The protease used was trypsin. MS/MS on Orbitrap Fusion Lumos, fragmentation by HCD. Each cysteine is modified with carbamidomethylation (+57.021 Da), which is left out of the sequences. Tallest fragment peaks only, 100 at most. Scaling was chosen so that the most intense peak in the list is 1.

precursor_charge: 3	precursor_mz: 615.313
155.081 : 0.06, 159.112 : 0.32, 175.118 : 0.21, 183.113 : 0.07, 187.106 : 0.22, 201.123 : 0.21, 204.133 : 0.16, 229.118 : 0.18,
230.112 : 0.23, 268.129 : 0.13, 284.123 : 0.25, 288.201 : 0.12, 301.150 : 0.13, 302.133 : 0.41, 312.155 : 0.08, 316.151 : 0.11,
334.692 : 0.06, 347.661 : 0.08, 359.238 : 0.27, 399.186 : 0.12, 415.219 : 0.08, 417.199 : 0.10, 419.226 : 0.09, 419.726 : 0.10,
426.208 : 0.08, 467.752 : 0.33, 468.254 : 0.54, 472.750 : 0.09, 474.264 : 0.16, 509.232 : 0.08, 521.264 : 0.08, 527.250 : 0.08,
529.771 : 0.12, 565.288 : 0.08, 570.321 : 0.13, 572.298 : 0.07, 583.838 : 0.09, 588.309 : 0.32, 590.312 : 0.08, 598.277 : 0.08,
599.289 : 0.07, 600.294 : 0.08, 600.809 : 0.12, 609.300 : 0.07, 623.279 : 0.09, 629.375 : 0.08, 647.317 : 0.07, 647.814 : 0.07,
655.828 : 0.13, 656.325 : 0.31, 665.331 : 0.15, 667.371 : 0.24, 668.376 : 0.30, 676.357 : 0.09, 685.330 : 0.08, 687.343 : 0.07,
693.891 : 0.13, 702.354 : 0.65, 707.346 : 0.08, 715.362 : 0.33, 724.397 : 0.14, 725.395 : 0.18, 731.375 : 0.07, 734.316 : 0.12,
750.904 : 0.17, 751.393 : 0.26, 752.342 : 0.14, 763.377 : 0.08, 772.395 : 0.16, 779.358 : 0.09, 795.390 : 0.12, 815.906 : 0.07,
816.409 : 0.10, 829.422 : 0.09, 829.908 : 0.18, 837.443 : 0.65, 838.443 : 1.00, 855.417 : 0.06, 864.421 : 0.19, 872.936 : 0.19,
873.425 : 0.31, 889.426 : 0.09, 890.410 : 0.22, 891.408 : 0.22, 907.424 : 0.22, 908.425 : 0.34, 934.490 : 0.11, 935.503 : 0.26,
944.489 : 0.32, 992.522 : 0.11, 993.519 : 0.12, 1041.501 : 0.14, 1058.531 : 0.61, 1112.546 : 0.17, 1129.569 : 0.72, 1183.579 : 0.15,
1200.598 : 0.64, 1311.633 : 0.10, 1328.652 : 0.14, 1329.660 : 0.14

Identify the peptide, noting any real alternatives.
VSDLTQAANK[+114.0429]NNDALR (confidence 99%)

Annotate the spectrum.
159.112 [a2], 175.118 [y1], 187.106 [b2], 201.123 [internal DL-CO], 229.118 [internal DL], 230.112 [internal TQ], 284.123 [b3-H2O], 288.201 [y2], 301.150 [internal TQA], 302.133 [b3], 316.151 [internal SDL], 359.238 [y3], 415.219 [b4], 417.199 [internal SDLT], 472.750 [y7 2+], 474.264 [y4], 521.264 [y8-NH3 2+], 529.771 [y8 2+], 565.288 [y9 2+], 588.309 [y5], 600.809 [y10 2+], 609.300 [p-H2O 3+], 655.828 [y11-H2O 2+], 656.325 [y11-NH3 2+], 685.330 [y6-NH3], 702.354 [y6], 715.362 [b7], 763.377 [y13-NH3 2+], 829.422 [y14 2+], 864.421 [y15-NH3 2+], 872.936 [y15 2+], 944.489 [y7], 1041.501 [y8-NH3], 1058.531 [y8], 1112.546 [y9-NH3], 1129.569 [y9], 1183.579 [y10-NH3], 1200.598 [y10], 1311.633 [y11-NH3], 1328.652 [y11], 1329.660 [y11 13C]

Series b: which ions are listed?
b2, b3, b4 and b7.